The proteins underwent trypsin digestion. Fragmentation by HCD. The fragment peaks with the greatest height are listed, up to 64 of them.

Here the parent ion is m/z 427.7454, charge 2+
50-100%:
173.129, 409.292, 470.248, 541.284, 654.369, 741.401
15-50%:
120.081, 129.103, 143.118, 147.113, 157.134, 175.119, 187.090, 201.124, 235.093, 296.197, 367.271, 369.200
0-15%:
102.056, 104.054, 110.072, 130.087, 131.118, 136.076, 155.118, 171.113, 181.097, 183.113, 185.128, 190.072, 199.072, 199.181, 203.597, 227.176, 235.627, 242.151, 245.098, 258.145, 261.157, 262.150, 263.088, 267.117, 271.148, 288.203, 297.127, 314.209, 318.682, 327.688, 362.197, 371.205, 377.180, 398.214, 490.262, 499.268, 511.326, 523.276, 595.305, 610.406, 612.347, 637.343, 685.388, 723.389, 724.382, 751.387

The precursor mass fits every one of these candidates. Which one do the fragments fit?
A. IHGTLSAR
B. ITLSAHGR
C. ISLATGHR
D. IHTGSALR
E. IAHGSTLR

Best fit: C
The matched b and y ions number 3 for A, 4 for B, 12 for C, 4 for D and 5 for E.

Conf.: secure
Assignments:
  110.072 imm H
  157.134 int LA-CO
  173.129 a2
  175.119 y1
  183.113 b2-H2O
  185.128 int LA
  201.124 b2
  235.627 y4++
  271.148 y5++
  296.197 b3-H2O
  314.209 b3
  318.682 y6-H2O++
  327.688 y6++
  362.197 y7-H2O++
  369.200 y3
  371.205 y7++
  470.248 y4
  523.276 y5-H2O
  541.284 y5
  637.343 y6-NH3
  654.369 y6
  723.389 y7-H2O
  741.401 y7